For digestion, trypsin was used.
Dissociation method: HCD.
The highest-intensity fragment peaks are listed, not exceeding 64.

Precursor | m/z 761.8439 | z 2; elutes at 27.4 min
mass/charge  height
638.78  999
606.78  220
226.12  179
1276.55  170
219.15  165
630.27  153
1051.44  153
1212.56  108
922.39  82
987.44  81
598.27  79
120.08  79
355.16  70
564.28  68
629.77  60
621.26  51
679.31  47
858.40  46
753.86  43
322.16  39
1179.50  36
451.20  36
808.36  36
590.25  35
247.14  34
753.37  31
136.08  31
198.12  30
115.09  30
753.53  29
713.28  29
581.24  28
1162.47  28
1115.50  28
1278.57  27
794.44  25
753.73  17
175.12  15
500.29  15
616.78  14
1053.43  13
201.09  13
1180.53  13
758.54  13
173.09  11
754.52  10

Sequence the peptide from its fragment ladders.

The 2+ precursor at m/z 761.8439 corresponds to a neutral mass of 1521.673 Da.

y series, read from the C-terminus, starting from water plus a proton (19.018):
y1 175.12: +156.10 = R
y2 322.16: +147.04 = M(+15.99)
y3 451.20: +129.04 = E
y4 564.28: +113.08 = L/I
y5 679.31: +115.03 = D
y6 808.36: +129.05 = E
y7 922.39: +114.03 = N
y8 1051.44: +129.05 = E
y9 1179.50: +128.06 = Q
y10 1276.55: +97.05 = P
End of the y ladder to MH+: 246.13 = a gap that could be F + V

From these steps alone: [246.13 Da]PQENEDLEM(ox)R. L stands for leucine or isoleucine, which have the same mass.

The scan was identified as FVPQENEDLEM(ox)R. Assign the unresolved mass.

FV accounts for the 246.13 gap (calc. 246.137).
Peptide mass: 1521.677 Da (calculated).

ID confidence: confident
Peaks accounted for:
m/z 120.08: immonium F
m/z 175.12: y1
m/z 198.12: internal PQ-CO
m/z 219.15: a2
m/z 226.12: internal PQ
m/z 247.14: b2
m/z 322.16: y2
m/z 355.16: internal PQE
m/z 451.20: y3
m/z 500.29: y4-CH4SO
m/z 564.28: y4
m/z 581.24: y9-H2O 2+
m/z 590.25: y9 2+
m/z 606.78: y10-CH4SO 2+
m/z 629.77: y10-H2O 2+
m/z 630.27: y10-NH3 2+
m/z 638.78: y10 2+
m/z 679.31: y5
m/z 713.28: internal PQENED
m/z 808.36: y6
m/z 858.40: y7-CH4SO
m/z 922.39: y7
m/z 987.44: y8-CH4SO
m/z 1051.44: y8
m/z 1115.50: y9-CH4SO
m/z 1162.47: y9-NH3
m/z 1179.50: y9
m/z 1212.56: y10-CH4SO
m/z 1276.55: y10